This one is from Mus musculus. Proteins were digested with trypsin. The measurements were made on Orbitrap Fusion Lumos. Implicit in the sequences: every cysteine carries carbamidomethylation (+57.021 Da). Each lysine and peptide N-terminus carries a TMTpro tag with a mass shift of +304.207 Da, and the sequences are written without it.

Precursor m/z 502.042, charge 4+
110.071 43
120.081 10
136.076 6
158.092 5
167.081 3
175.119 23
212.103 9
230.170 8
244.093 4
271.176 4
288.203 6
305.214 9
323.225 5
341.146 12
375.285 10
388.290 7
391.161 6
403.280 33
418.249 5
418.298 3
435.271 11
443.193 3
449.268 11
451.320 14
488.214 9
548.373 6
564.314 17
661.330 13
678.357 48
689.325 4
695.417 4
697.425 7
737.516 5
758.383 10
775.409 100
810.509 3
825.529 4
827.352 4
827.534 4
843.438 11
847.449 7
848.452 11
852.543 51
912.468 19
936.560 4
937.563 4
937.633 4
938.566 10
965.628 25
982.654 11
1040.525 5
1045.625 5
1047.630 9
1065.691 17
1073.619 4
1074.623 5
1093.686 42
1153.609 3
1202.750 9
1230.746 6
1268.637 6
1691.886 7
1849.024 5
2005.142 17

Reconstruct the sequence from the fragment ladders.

Precursor m/z = 502.042, charge = 4+, neutral mass = 2004.139 Da.

Start at 19.018 (water plus a proton) and follow the y series from the C-terminus:
y1 175.119: +156.101 = R
y2 288.203: +113.084 = L/I
y3 435.271: +147.068 = F
y4 564.314: +129.043 = E
y5 678.357: +114.043 = N
y6 775.409: +97.052 = P
y7 912.468: +137.059 = H
y8 1040.525: +128.057 = Q
y9 1153.609: +113.084 = L/I
y10 1268.637: +115.028 = D
Remaining mass between the last y ion and MH+: 736.51 = K(+304.21) with the terminal +304.21

The b ladder begins at 1.007 (a proton) and is read from the N-terminus:
b1 737.516: +736.509 = K(+304.21) with the terminal +304.21
b2 852.543: +115.027 = D
b3 965.628: +113.085 = L/I
b4 1093.686: +128.058 = Q
b5 1230.746: +137.060 = H

With a calculated mass of 2004.140 Da, KDLQHPNEFIR is the matched peptide. The mass differences alone cannot distinguish L from I.

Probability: 0.99
Peak labels:
110.07  imm. H
120.08  imm. F
158.09  y(1)-NH3
175.12  y(1)
212.10  int. PN
244.09  int. NE
271.18  y(2)-NH3
288.20  y(2)
305.21  cleaved tag
341.15  int. PNE
391.16  int. NEF
418.25  y(3)-NH3
435.27  y(3)
488.21  int. PNEF
564.31  y(4)
661.33  y(5)-NH3
678.36  y(5)
737.52  b(1)
758.38  y(6)-NH3
775.41  y(6)
852.54  b(2)
912.47  y(7)
937.63  a(3)
965.63  b(3)
1040.53  y(8)
1065.69  a(4)
1093.69  b(4)
1153.61  y(9)
1202.75  a(5)
1230.75  b(5)
1268.64  y(10)
2005.14  precursor